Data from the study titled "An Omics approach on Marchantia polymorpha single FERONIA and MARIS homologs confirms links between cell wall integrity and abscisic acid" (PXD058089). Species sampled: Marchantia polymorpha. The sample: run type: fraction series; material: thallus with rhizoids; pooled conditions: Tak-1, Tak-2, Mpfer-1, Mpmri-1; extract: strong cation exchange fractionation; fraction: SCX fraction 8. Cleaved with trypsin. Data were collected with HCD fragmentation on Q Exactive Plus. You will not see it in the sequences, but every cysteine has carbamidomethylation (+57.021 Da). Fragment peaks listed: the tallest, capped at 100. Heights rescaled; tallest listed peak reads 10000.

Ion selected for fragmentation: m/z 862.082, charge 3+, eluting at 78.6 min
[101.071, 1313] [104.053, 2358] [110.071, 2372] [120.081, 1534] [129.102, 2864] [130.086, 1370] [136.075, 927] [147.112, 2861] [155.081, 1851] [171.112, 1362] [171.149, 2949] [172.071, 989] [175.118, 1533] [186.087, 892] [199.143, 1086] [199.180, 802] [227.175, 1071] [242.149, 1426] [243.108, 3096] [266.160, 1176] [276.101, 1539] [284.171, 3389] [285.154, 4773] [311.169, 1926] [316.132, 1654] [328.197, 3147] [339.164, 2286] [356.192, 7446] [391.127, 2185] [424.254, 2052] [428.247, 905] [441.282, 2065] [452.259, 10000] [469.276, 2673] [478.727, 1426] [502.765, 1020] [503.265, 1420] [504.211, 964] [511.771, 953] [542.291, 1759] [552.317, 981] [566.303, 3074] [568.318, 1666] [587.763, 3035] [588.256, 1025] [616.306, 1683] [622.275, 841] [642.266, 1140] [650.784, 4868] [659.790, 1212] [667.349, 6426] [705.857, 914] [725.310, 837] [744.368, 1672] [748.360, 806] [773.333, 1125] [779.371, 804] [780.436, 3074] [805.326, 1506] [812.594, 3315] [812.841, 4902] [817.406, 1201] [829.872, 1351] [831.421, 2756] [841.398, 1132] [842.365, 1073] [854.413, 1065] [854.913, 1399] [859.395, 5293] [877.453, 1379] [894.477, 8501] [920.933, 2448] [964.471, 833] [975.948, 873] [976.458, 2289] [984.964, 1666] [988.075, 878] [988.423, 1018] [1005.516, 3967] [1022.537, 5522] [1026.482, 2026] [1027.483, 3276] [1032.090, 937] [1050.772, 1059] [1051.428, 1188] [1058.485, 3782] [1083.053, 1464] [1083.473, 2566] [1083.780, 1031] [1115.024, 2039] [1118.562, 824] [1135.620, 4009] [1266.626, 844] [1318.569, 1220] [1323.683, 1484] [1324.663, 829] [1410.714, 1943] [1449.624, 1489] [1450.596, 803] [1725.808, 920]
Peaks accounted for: 147.112 (y1), 284.171 (y2), 452.259 (y4), 566.303 (y5), 667.349 (y6), 780.436 (y7), 894.477 (y8), 1022.537 (y9), 511.771 (y9^2+), 1135.620 (y10), 568.318 (y10^2+), 1323.683 (y12), 1410.714 (y13), 705.857 (y13^2+), 779.371 (y14^2+), 920.933 (y17^2+), 984.964 (y18^2+), 1058.485 (y19^2+), 1115.024 (y20^2+), 171.112 (b2), 285.154 (b3), 356.192 (b4), 469.276 (b5), 616.306 (b6), 744.368 (b7), 859.395 (b8), 1027.483 (b10), 1318.569 (b13), 1449.624 (b14), 129.102 (y1-H2O), 130.086 (y1-NH3), 266.160 (y2-H2O), 877.453 (y8-NH3), 1005.516 (y9-NH3), 502.765 (y9-H2O^2+), 854.413 (y16-H2O^2+), 854.913 (y16-NH3^2+), 975.948 (y18-H2O^2+), 976.458 (y18-NH3^2+), 1026.482 (y19-CH4SO^2+), 339.164 (b4-NH3), 842.365 (b8-NH3), 328.197 (a4), 441.282 (a5), 172.071 (internal GN), 186.087 (internal NA), 242.149 (internal LQ), 243.108 (internal QN), 276.101 (internal M[+15.9949]Q), 316.132 (internal PAM[+15.9949]), 391.127 (internal M[+15.9949]QD), 504.211 (internal LM[+15.9949]QD), 101.071 (immonium Q), 104.053 (immonium M), 110.071 (immonium H)
Peptide call: LGNALM[+15.9949]QDPAM[+15.9949]SGMLQNLTNPAHK
Reliability: secure, 99%
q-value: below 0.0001; From protein: Uncharacterized protein (AXG93_2767s1050, A0A176VXI4); Observed mass: 2583.224 Da